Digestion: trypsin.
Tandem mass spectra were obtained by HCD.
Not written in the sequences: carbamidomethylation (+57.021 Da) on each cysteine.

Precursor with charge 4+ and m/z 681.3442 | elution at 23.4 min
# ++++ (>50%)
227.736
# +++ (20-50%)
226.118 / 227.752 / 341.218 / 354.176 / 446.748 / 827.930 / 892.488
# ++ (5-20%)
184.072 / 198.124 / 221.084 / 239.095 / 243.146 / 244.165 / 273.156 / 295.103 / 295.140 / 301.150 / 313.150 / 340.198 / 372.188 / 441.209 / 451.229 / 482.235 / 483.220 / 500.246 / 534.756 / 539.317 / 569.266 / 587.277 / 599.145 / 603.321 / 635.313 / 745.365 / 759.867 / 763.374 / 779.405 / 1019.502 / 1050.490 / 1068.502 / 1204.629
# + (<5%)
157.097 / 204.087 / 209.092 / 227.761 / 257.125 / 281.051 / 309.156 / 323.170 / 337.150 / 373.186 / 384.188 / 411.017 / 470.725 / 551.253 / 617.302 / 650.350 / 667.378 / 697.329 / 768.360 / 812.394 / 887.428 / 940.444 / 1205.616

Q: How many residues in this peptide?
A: A total of 26 residues.

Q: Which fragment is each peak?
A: y2 (244.165); y3 (341.218); y5 (539.317); y6 (667.378); y8 (892.488); y8++ (446.748); y11 (1204.629); y14++ (779.405); y15++ (827.930); b4 (301.150); b5 (372.188); b6 (500.246); b7 (587.277); b9 (812.394); b10 (940.444); b11 (1068.502); y6-NH3 (650.350); b3-H2O (184.072); b5-H2O (354.176); b6-H2O (482.235); b6-NH3 (483.220); b7-H2O (569.266); b11-H2O (1050.490); a4 (273.156); int. GV (157.097); int. PQ-CO (198.124); int. PQ (226.118); int. QQ (257.125); int. QSP-H2O (295.140); int. QSP (313.150); int. QPP (323.170); int. AQSP (384.188); int. QSPQ (441.209); int. QQPP (451.229); int. PPQQPS (635.313)

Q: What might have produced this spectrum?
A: {"GSGVAQSPQQQPPQQPSQPQQPTPPK": 0.99}

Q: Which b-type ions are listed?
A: b4, b5, b6, b7, b9, b10 and b11.

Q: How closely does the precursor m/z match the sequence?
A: theoretical_mz=681.3440; error=+0.2 ppm.